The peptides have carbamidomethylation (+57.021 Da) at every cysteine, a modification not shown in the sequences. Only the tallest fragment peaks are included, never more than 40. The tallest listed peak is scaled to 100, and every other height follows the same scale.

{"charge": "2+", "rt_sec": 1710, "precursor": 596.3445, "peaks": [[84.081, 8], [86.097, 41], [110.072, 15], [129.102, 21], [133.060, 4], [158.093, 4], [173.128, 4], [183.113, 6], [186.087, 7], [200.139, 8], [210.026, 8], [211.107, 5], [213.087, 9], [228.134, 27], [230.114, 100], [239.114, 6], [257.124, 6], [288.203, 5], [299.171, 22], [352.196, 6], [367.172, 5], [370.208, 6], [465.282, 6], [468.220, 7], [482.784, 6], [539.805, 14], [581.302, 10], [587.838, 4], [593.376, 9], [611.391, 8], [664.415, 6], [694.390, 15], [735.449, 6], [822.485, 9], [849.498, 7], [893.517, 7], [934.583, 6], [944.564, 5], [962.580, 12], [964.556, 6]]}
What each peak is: immonium K-NH3 84.08, immonium L/I 86.10, immonium H 110.07, y1 133.06, internal NA-CO 158.09, internal NA 186.09, a2 200.14, b2-NH3 211.11, y2-NH3 213.09, b2 228.13, y2 230.11, internal TH 239.11, internal NAA 257.12, b3 299.17, b4-H2O 352.20, y3 367.17, b4 370.21, internal IITH 465.28, y4 468.22, y9^2 482.78, y10^2 539.81, y5 581.30, prec-NH3^2 587.84, b6-H2O 593.38, b6 611.39, y6 694.39, y7 822.49, y8 893.52, a9 934.58, b9-H2O 944.56, b9 962.58, y9 964.56
Top hit: INAAKIITHPN [firm]
Modifications: none; Formula: C53H90N16O15; Calculated monoisotopic mass: 1190.6772 Da; Mass error: -2.3 ppm; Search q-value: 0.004; Protein match: Trypsin (P00761); Protein's organism: Sus scrofa; Observed mass: 1190.674 Da; Order taken from the database: none

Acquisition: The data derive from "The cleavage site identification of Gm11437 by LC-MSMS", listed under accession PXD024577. The sample analysed here came from Mus musculus. Sample details: strain: Sf9 cells; material: purified protein from culture medium (gel band); genotype: expression of mouse Gm11437-FLAG-His; extract: in-gel digestion. The proteins underwent chymotrypsin digestion. Instrument: Q Exactive.